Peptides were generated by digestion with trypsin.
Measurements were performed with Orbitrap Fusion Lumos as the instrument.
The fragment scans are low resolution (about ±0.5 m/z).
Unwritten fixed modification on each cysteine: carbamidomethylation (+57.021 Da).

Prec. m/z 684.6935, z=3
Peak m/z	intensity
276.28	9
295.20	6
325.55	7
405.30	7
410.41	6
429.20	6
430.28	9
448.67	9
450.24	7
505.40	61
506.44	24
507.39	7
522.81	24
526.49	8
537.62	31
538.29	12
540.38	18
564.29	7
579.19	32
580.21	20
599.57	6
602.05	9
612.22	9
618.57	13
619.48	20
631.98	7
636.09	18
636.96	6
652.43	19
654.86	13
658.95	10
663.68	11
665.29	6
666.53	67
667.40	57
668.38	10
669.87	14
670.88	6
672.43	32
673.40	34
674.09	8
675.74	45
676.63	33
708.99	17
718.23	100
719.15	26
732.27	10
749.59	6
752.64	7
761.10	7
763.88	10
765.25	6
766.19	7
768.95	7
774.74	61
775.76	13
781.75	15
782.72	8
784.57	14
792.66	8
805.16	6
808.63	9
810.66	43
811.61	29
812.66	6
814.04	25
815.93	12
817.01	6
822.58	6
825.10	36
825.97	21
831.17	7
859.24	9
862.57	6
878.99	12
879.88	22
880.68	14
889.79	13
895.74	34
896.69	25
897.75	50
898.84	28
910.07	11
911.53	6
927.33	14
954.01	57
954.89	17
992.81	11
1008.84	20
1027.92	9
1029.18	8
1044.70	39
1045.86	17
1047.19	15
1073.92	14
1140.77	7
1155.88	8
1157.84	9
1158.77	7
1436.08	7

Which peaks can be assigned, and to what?
276.28 y2 | 505.40 y4 | 618.57 y5 | 781.75 y6 | 895.74 y7 | 1008.84 y8 | 1155.88 y9 | 526.49 b5 | 784.57 b7 | 897.75 b8 | 1044.70 b9 | 522.81 b9(2+) | 1157.84 b10 | 718.23 b12(2+) | 774.74 b13(2+) | 825.10 b14(2+) | 410.41 b4-NH3 | 1140.77 b10-NH3 | 506.44 y4 13C | 782.72 y6 13C | 896.69 y7 13C | 898.84 b8 13C | 1045.86 b9 13C | 1158.77 b10 13C

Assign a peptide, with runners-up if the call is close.
QNALVEELFLNYLTQEK
Assignment confidence: confident, 99%

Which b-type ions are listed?
b5, b7, b8, b9, b10, b12, b13 and b14.

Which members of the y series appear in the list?
y2, y4, y5, y6, y7, y8 and y9.